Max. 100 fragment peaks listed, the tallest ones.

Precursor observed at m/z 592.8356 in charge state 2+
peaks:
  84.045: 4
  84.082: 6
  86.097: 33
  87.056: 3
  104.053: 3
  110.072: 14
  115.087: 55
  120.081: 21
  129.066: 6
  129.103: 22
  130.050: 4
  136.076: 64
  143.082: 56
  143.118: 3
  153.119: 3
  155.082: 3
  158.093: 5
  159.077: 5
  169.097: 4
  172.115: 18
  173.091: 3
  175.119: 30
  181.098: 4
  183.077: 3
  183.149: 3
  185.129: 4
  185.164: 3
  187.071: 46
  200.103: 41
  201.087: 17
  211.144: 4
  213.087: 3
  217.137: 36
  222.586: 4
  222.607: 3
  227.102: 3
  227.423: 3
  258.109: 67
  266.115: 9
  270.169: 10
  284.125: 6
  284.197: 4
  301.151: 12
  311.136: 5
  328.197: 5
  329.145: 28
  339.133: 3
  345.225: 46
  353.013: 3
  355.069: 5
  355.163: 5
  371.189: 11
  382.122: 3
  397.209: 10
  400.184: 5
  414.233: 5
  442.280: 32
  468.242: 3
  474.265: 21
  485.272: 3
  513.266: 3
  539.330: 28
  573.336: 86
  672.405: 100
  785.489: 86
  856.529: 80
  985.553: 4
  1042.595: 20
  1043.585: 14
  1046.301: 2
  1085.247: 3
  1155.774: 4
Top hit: AAGEALVVEGLR (confidence 0.99)
Chemical formula: C51H89N15O17
Calculated monoisotopic mass: 1183.6561 Da
Share of listed intensity explained: 69%
Bond coverage: 9 of 11
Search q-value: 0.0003
Organism: Verticillium dahliae
Neutral mass: 1183.657 Da
Residues the ladder does not order: G10-L11
Ions assigned: 672.405 y6, 573.336 y5, 785.489 y7, 856.529 y8, 258.109 int AGE, 143.082 b2, 115.087 a2, 345.225 y3, 187.071 int GE, 200.103 b3, 86.097 imm(L/I), 175.119 y1, 329.145 b4, 474.265 y4, 1042.595 y10, 201.087 int EA, 301.151 a4, 129.066 int AG, 328.197 y3-17, 159.077 int GE-28, 400.184 b5, 311.136 b4-18, 158.093 y1-17, 185.129 int AL, 84.045 imm(E-18), 284.197 int ALV, 173.091 int EA-28, 513.266 b6, 183.077 int EA-18, 485.272 a6

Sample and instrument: The sample is from Verticillium dahliae JR2. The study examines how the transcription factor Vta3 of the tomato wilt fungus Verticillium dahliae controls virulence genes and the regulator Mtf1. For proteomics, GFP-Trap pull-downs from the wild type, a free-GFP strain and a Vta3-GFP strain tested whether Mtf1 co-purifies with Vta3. Proteins were subjected to digestion with trypsin. Tandem mass spectra were obtained on Q Exactive HF. Peaks come from MaxQuant's processed lists, in which most multiply charged fragments are given as 1+.